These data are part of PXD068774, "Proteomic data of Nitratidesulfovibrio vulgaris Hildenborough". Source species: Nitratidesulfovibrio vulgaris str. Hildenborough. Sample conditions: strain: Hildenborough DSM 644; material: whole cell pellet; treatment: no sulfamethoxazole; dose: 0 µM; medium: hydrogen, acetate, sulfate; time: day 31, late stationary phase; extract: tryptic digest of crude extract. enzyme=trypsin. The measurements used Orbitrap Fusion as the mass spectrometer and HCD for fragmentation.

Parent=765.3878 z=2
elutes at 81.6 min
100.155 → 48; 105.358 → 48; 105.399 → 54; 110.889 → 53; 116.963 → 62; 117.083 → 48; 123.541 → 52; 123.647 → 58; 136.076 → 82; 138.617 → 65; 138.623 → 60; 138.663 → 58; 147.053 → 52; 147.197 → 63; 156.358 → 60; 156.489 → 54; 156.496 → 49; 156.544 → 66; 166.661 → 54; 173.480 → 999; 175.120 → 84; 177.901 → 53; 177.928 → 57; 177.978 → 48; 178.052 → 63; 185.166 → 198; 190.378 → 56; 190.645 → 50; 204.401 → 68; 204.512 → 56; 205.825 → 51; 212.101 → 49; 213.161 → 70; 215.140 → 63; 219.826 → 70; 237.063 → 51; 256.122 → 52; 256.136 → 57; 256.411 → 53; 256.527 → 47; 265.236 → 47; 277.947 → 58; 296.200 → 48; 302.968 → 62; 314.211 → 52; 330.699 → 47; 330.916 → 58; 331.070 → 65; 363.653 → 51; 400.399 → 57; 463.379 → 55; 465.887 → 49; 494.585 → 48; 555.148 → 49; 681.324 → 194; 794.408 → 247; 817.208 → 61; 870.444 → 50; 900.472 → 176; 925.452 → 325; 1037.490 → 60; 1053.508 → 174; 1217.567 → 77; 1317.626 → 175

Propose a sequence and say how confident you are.
VLTYQMLYDEVR
Confidence in the match: confident, 99%

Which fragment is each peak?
{"925.452": "y7", "794.408": "y6", "185.166": "a2", "681.324": "y5", "1317.626": "y10", "1053.508": "y8", "175.120": "y1", "136.076": "imm(Y)", "213.161": "b2", "314.211": "b3", "296.200": "b3-H2O"}